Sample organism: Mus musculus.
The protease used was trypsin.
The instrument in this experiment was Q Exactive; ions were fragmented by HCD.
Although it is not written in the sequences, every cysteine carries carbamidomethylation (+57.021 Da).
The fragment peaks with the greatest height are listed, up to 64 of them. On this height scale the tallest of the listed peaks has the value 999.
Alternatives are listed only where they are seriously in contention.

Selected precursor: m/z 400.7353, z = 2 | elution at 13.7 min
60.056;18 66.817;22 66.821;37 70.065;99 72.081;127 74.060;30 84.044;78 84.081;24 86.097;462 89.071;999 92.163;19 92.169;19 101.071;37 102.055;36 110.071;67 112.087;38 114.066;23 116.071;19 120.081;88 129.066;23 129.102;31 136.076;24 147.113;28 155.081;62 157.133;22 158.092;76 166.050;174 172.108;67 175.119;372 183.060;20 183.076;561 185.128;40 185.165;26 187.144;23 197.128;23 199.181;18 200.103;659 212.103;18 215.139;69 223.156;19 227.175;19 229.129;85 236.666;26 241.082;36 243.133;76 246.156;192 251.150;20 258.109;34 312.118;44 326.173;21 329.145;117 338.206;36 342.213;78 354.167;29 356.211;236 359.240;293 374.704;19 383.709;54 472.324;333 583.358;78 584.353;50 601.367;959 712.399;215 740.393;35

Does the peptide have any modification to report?
Nope.

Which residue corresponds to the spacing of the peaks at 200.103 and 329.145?
Difference 129.042, in line with glutamate (E) (residue mass 129.043).

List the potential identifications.
AQEILAR
ID confidence: 99%

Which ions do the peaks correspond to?
imm E-H2O (84.04); imm L/I (86.10); imm Q (101.07); imm E (102.06); imm R-NH3 (112.09); internal-LA-CO (157.13); y1-NH3 (158.09); a2 (172.11); y1 (175.12); b2-NH3 (183.08); internal-LA (185.13); internal-IL-CO (199.18); b2 (200.10); internal-EI-CO (215.14); internal-IL (227.18); y2-NH3 (229.13); y4 2+ (236.67); internal-EI (243.13); y2 (246.16); internal-QE (258.11); b3-NH3 (312.12); b3 (329.15); y3-NH3 (342.21); y6-H2O 2+ (356.21); y3 (359.24); y4 (472.32); y5-H2O (583.36); y5 (601.37); y6-NH3 (712.40)

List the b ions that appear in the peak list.
b2 and b3.

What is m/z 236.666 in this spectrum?
That's y4 2+ at m/z 236.666, in other words the last 4 residues (ILAR), charge 2+.

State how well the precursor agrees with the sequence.
A theoretical m/z of 400.7349 puts the error at +1.1 ppm.

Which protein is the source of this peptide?
Sodium/potassium-transporting ATPase subunit alpha-3 (Atp1a3, Q6PIC6), residues 58 to 64.